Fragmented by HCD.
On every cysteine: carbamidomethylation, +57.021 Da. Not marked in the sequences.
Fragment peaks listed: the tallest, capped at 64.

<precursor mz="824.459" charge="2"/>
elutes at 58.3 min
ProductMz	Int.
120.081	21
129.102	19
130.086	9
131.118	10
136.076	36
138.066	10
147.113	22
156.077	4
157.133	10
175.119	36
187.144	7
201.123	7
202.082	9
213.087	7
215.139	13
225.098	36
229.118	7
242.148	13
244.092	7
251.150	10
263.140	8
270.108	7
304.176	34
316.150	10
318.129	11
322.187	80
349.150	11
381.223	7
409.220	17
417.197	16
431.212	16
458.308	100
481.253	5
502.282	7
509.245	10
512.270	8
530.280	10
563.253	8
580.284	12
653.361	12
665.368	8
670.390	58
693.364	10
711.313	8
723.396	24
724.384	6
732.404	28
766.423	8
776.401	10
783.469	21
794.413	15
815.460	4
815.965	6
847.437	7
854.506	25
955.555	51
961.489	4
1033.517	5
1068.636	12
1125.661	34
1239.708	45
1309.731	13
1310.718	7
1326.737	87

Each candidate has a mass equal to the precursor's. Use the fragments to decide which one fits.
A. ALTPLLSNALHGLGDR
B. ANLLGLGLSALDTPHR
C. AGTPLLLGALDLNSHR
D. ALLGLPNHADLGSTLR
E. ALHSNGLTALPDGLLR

E, that is, ALHSNGLTALPDGLLR. b and y ion matches: 2 for A, 2 for B, 1 for C, 2 for D and 16 for E.

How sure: 0.99
Fragment ions:
458.308 → y4
1326.737 → y13
322.187 → b3
670.390 → y6
955.555 → y9
1239.708 → y12
225.098 → int. HS
175.119 → y1
1125.661 → y11
304.176 → b3-H2O
732.404 → y14++
854.506 → y8
723.396 → y14-H2O++
783.469 → y7
409.220 → b4
794.413 → b8
215.139 → int. LT
1068.636 → y10
653.361 → y6-NH3
580.284 → b6
251.150 → int. LH
157.133 → a2
693.364 → b7
776.401 → b8-H2O
202.082 → int. SN
665.368 → a7
766.423 → a8
563.253 → b6-NH3
187.144 → int. LT-CO
213.087 → int. PD
847.437 → b9-H2O
381.223 → a4
270.108 → int. PDG
815.965 → precursor-H2O++ 13C
481.253 → b10-NH3++
815.460 → precursor-H2O++